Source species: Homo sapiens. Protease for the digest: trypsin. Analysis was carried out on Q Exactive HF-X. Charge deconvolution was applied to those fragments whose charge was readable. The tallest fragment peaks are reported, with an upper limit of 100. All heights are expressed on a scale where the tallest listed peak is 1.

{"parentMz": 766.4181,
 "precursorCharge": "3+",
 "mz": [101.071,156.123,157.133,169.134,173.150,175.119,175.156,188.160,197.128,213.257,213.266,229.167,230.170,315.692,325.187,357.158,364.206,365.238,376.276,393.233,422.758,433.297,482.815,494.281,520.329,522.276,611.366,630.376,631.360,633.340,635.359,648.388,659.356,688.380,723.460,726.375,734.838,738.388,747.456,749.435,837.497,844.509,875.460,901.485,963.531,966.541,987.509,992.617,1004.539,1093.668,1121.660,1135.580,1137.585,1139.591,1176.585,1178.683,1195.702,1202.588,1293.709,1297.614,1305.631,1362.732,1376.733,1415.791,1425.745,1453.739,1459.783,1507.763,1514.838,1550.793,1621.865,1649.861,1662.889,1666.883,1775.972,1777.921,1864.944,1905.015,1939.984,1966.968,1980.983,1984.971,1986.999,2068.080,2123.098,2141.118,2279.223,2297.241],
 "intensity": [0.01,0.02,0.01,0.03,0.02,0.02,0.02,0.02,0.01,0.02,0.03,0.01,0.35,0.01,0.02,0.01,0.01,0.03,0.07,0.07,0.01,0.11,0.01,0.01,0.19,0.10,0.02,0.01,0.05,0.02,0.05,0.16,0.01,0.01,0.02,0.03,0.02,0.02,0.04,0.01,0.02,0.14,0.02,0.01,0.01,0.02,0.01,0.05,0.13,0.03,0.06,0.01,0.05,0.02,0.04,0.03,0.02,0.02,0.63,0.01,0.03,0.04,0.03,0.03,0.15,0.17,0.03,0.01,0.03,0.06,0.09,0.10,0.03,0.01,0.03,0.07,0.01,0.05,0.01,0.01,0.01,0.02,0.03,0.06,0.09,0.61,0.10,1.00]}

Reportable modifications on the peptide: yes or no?
Yes, it is modified: a TMT 6/10/11-plex tag on the N-terminus, a TMT 6/10/11-plex tag on K4, carbamidomethylation on C8 and a TMT 6/10/11-plex tag on K14.

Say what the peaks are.
Q immonium = 101.071, internal PV-CO = 169.134, internal PV = 197.128, tag ion = 230.170, y4-H2O^2+ = 315.692, internal PVQ = 325.187, internal C[Carbamidomethyl]PV = 357.158, a1 = 365.238, y1 = 376.276, b1 = 393.233, y6^2+ = 422.758, y2 = 433.297, a2 = 494.281, y3 = 520.329, b2 = 522.276, y4-H2O = 630.376, y4-NH3 = 631.360, b3 = 635.359, y4 = 648.388, internal K[TMT6plex]EGD = 659.356, y5 = 747.456, y6 = 844.509, y7-NH3 = 987.509, b4 = 992.617, y7 = 1004.539, a5 = 1093.668, b5 = 1121.660, y9 = 1176.585, b6 = 1178.683, b7 = 1293.709, y10 = 1305.631, a8 = 1425.745, b8 = 1453.739, b9 = 1550.793, a10 = 1621.865, b10 = 1649.861, y11 = 1662.889, y12 = 1775.972, b11 = 1777.921, b12 = 1864.944, y13 = 1905.015, p = 2297.241

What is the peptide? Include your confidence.
[TMT6plex]-YEIK[TMT6plex]EGDC[Carbamidomethyl]PVQSGK[TMT6plex]
Certainty: secure, 99%

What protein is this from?
Kininogen-1 (KNG1, P01042), residues 76 to 89.

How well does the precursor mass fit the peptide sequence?
Computed m/z 766.4187, giving -0.7 ppm error.

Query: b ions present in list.
b1, b2, b3, b4, b5, b6, b7, b8, b9, b10, b11 and b12.

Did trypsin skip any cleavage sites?
It contains 1, located after K4.